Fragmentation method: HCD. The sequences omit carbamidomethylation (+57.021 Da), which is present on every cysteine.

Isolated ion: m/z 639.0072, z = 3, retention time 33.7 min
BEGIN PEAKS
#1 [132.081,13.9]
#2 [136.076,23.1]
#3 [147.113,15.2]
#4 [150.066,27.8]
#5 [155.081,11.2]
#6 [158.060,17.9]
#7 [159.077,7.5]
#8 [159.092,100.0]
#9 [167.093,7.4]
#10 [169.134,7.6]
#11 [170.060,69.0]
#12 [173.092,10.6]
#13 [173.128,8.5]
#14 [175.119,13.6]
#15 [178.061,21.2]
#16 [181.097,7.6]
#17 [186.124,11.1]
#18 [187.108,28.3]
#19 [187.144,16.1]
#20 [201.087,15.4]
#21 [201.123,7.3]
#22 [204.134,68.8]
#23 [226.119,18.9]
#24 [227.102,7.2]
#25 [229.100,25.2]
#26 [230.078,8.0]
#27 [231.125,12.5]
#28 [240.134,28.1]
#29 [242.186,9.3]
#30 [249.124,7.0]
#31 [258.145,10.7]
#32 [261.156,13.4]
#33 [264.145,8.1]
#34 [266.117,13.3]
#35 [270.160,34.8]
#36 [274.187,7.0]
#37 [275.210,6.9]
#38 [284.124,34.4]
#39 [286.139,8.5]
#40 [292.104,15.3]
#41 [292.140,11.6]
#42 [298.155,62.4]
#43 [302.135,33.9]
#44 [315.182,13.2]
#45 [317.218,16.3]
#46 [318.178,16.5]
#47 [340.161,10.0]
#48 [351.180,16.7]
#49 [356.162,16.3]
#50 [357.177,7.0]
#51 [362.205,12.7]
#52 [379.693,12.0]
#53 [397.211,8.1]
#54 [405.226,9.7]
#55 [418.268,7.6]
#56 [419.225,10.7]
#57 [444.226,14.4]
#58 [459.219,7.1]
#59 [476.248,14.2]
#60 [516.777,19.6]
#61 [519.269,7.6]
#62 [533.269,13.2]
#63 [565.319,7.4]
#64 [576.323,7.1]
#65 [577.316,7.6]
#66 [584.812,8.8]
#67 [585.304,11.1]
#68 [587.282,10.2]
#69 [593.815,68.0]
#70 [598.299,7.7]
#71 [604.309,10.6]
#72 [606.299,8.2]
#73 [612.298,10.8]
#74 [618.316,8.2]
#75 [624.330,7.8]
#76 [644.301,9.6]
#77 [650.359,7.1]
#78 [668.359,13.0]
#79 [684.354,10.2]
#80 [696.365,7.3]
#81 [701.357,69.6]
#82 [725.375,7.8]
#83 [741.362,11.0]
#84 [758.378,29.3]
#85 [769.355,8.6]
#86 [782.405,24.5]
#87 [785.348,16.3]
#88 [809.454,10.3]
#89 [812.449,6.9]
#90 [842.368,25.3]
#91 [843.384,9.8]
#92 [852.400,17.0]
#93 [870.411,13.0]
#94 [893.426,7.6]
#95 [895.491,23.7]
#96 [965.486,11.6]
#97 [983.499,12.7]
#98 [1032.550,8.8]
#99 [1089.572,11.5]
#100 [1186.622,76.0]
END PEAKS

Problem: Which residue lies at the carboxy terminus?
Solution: G, glycine.

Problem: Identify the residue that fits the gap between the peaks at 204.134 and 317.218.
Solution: The difference is 113.084, which corresponds to leucine or isoleucine (L/I), residue mass 113.084.

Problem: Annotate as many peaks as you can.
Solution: y2 +KG = 204.134, y3 +I = 317.218, y4 +T = 418.268, y6 +SY = 668.359, y7 +N = 782.405, y8 +L = 895.491, y9 +H = 1032.550, y9++ = 516.777, y10 +G = 1089.572, y11 +P = 1186.622, y11++ = 593.815, y12++ +I = 650.359, b2 +WK = 315.182, b3 +E = 444.226, b11++ = 624.330, y2-H2O = 186.124, y2-NH3 = 187.108, y4-NH3++ = 201.123, y11-H2O++ = 584.812, y11-NH3++ = 585.304, b2-NH3 = 298.155, b5-H2O = 598.299, internal-EAT-H2O = 284.124, internal-PGH = 292.140, internal-EAT = 302.135, internal-IPGH = 405.226, internal-PGHLN = 519.269, internal-PGHLNS = 606.299, immonium Y = 136.076, immonium W = 159.092

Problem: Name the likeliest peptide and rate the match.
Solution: WKEATIPGHLNSYTIKG - 0.99

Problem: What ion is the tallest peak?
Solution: Ion: immonium W. m/z: 159.092. Corresponds to the immonium ion of tryptophan.

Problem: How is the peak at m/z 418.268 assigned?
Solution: That's y4 at m/z 418.268, in other words the last 4 residues (TIKG), charge 1+.